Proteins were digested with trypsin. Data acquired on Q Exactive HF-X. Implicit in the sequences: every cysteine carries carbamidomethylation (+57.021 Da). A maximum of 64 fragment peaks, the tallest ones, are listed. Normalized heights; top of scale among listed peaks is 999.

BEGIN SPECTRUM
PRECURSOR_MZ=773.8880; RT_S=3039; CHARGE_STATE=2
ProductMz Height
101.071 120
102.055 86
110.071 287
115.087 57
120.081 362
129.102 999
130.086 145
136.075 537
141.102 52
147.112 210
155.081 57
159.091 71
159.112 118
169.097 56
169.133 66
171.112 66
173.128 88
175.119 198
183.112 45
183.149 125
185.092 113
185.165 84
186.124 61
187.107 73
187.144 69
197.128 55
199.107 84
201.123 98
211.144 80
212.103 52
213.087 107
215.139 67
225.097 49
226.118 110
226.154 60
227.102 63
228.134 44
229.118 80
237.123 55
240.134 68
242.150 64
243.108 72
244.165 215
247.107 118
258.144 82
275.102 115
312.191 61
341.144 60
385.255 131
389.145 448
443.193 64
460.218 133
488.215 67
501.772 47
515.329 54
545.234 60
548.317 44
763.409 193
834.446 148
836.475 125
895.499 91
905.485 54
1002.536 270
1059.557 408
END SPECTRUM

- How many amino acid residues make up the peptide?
  14 residues.

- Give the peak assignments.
  * 136.075 = imm. Y
* 389.145 = b3
* 1059.557 = y10
* 1002.536 = y9
* 175.119 = y1
* 763.409 = y6
* 834.446 = y7
* 460.218 = a4
* 385.255 = y3
* 101.071 = imm. Q
* 247.107 = a2
* 275.102 = b2
* 226.118 = internal GPA
* 240.134 = internal PAA
* 488.215 = b4
* 545.234 = b5
* 905.485 = y8
* 501.772 = y9^2
* 548.317 = y4

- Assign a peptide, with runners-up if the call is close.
  (-17.03)-QYNVGPAASQYPLR [0.99]

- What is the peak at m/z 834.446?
  Assignment for m/z 834.446: y7, i.e. the last 7 residues (ASQYPLR), charge 1+.

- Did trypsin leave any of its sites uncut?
  No, none.

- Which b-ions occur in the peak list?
  b2, b3, b4 and b5.

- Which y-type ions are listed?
  y1, y3, y4, y6, y7, y8, y9 and y10.